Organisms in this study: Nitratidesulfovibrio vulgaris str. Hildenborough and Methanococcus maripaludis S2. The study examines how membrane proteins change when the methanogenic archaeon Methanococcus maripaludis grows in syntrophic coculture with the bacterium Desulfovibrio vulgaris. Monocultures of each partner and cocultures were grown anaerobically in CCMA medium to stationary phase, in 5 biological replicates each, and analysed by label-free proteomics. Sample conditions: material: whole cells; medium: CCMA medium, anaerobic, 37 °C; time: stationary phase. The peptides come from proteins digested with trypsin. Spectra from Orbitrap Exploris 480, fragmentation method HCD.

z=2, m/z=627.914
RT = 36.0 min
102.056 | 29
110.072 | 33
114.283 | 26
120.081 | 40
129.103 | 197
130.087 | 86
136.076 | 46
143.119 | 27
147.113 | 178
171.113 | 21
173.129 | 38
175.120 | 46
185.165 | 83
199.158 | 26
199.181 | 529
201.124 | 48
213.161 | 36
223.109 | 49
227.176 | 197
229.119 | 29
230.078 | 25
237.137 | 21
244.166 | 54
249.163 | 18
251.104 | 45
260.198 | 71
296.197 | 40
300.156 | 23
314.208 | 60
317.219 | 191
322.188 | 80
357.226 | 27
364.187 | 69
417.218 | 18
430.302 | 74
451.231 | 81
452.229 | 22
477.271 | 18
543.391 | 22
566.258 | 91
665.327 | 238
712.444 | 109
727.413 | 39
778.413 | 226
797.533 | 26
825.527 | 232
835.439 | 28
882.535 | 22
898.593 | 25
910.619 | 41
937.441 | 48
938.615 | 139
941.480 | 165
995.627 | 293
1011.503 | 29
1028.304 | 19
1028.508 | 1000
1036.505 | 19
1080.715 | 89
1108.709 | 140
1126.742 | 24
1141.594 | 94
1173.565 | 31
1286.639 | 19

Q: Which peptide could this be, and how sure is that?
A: SLRELLIIGLK - 99%

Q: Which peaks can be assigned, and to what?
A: imm. E (102.056), y1-H2O (129.103), y1-NH3 (130.087), y1 (147.113), a2 (173.129), b2 (201.124), y2 (260.198), y3 (317.219), b3 (357.226), y4 (430.302), y5 (543.391), b6 (712.444), a7 (797.533), b7 (825.527), y8 (898.593), b8 (938.615), b9 (995.627), a10 (1080.715), b10 (1108.709)
Likely co-fragmented peptide: IISYLVDEFR (2+, m/z 627.85): y1 (175.120), b2 (227.176), b3 (314.208), y2 (322.188), y3 (451.231), b4 (477.271), y4 (566.258), y5 (665.327), y6 (778.413), y7 (941.480), y8 (1028.508), y9 (1141.594)